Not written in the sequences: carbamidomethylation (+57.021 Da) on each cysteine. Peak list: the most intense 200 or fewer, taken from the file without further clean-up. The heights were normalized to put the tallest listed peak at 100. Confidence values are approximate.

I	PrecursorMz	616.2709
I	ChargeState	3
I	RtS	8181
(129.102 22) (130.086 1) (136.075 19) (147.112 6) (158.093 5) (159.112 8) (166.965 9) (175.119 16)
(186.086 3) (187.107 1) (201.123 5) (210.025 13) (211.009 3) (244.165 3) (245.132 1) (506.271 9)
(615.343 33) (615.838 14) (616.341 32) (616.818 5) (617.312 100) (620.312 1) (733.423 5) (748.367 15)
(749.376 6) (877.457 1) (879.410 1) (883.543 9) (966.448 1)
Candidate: SVCVFCGASMGANPAYR (prob. 90%)
Modifications: only the fixed ones | Elemental formula: C77H119N23O24S3 | Calculated mass: 1845.7960 Da | Precursor mass error: -2.8 ppm | Share of listed intensity explained: 25% | Protein: Cytokinin riboside 5'-monophosphate phosphoribohydrolase (PP_4871, Q88DF4) | Position in protein: 5-21
What each peak is: 136.075: imm Y, 158.093: y1-NH3, 159.112: a2, 175.119: y1, 186.086: int. AN, 187.107: b2, 506.271: y4, 620.312: y5, 748.367: y7, 749.376: y7 iso1, 879.410: y8, 966.448: y9

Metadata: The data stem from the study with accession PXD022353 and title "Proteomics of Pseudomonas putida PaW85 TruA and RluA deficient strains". Sample origin: Pseudomonas putida KT2440. Sample conditions: strain: PaW85 (KT2440 isogenic); material: whole cells; genotype: wild type; medium: M9 glucose + casamino acids; time: mid-log phase. Digest: trypsin. What were the spectra measured on? LTQ Orbitrap XL.